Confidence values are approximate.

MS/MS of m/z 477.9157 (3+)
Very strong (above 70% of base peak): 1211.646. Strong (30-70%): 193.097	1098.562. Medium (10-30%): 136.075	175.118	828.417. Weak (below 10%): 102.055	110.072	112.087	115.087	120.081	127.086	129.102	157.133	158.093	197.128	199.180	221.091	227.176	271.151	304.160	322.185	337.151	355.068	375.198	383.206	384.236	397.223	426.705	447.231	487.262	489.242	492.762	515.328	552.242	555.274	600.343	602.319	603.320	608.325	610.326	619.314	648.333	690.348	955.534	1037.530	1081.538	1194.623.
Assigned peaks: {"175.118": "y1", "304.160": "y2", "375.198": "y3", "489.242": "y4", "602.319": "y5", "828.417": "y7", "492.762": "y8(2+)", "1098.562": "y9", "1211.646": "y10", "221.091": "b2", "158.093": "y1-NH3", "1081.538": "y9-NH3", "1194.623": "y10-NH3", "193.097": "a2", "271.151": "int. NR", "383.206": "int. RPE", "384.236": "int. LNR", "102.055": "immonium E", "112.087": "immonium R-NH3", "136.075": "immonium Y"}
Call: GYLNRPELNAER, 0.99
Formula: C61H98N20O20; Monoisotopic mass: 1430.7266 Da; Precursor mass error: -0.9 ppm; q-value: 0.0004

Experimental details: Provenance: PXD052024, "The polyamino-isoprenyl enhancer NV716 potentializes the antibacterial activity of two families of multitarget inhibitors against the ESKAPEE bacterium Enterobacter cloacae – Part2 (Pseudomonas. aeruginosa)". Sample: Pseudomonas aeruginosa BWHPSA046. Sample conditions: strain: PAO1; material: total cell lysate; extract: streptavidin enrichment of desthiobiotin-clicked proteins. Protein cleavage by trypsin. Spectrometer: Q Exactive Plus. Where isotope peaks gave a fragment's charge, it was converted to its singly charged m/z.